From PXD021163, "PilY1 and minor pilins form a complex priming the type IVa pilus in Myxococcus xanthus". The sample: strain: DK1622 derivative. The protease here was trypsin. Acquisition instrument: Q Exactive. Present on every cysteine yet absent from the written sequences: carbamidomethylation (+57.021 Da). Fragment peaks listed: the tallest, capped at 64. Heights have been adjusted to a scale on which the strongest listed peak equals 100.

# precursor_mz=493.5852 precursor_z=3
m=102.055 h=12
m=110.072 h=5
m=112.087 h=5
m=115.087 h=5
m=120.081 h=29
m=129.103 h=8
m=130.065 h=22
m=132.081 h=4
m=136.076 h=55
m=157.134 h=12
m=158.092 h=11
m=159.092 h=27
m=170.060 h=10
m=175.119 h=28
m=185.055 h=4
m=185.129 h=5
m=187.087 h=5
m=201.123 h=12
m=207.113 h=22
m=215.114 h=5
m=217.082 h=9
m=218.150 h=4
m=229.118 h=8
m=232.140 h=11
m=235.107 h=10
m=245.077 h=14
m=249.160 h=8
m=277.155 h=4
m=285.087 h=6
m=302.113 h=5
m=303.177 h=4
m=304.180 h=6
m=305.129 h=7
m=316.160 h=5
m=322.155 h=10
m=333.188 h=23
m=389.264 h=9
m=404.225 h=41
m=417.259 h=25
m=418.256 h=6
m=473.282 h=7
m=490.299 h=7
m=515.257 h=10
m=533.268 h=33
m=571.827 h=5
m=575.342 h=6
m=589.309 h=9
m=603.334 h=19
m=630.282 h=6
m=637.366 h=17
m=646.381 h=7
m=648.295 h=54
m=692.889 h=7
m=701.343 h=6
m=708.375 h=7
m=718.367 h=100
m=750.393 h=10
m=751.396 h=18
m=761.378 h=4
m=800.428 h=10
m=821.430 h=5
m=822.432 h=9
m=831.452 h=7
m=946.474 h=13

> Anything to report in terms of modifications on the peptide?
No modifications to list.

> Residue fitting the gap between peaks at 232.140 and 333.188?
The residue matching the gap of 101.048 is threonine (T), residue mass 101.048.

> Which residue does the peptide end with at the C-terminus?
Arginine, i.e. R.

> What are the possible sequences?
RFLWDIDEATGR
Assignment confidence: confident, 99%
Alternative assignments: nothing close

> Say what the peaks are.
102.055 = immonium E; 112.087 = immonium R-NH3; 120.081 = immonium F; 158.092 = y(1)-NH3; 159.092 = immonium W; 175.119 = y(1); 201.123 = int(DI-CO); 215.114 = y(2)-NH3; 217.082 = int(DE-CO); 229.118 = int(DI); 232.140 = y(2); 245.077 = int(DE); 302.113 = int(WD); 304.180 = b(2); 316.160 = y(3)-NH3; 333.188 = y(3); 389.264 = a(3); 404.225 = y(4); 417.259 = b(3); 515.257 = y(5)-H2O; 533.268 = y(5); 575.342 = a(4); 603.334 = b(4); 630.282 = y(6)-H2O; 648.295 = y(6); 701.343 = b(5)-NH3; 718.367 = b(5); 761.378 = y(7); 831.452 = b(6); 946.474 = b(7)

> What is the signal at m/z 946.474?
At m/z 946.474 the ion is b(7), which denotes the first 7 residues (RFLWDID), charge 1+.